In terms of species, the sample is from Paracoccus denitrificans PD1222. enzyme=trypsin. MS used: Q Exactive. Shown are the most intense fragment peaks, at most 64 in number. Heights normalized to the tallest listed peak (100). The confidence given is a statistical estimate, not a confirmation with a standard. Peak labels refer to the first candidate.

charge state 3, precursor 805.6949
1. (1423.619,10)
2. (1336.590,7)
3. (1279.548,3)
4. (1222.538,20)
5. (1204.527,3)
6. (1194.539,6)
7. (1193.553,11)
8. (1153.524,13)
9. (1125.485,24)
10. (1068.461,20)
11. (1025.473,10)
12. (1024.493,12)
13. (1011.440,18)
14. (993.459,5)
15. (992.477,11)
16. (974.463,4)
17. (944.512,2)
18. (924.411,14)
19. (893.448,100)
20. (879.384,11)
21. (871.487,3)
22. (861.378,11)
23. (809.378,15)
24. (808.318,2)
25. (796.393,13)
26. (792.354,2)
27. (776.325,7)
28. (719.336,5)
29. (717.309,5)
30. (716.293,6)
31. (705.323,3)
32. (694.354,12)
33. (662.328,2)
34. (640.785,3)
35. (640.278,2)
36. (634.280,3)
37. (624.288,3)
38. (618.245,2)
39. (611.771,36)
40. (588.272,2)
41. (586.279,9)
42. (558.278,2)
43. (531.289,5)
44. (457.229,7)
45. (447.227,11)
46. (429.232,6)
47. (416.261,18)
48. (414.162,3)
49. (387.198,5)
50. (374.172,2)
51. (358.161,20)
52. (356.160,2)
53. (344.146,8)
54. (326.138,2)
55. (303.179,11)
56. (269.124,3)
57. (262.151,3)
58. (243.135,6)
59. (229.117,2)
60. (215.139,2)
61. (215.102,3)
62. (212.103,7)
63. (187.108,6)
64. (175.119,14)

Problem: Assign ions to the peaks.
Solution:
y1	175.119
y3	303.179
y4	416.261
y5	531.289
y6	694.354
y7	809.378
y8	924.411
y9	1011.440
y10	1068.461
y11	1125.485
y12	1222.538
y12++	611.771
y13	1279.548
y13++	640.278
y14	1336.590
y15	1423.619
b5	634.280
b6	705.323
b7	792.354
b8	879.384
b9	992.477
b12	1193.553
b18++	861.378
y12-H2O	1204.527
b3-NH3	374.172
b9-H2O	974.463
b12-H2O++	588.272
int. GGP	212.103
int. DL	229.117
int. GGPG	269.124
int. PGGSD	414.162
y13++ M+1	640.785

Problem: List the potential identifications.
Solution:
#1 KFDQDASSISGGPGGSDDYDLGAR, 0.99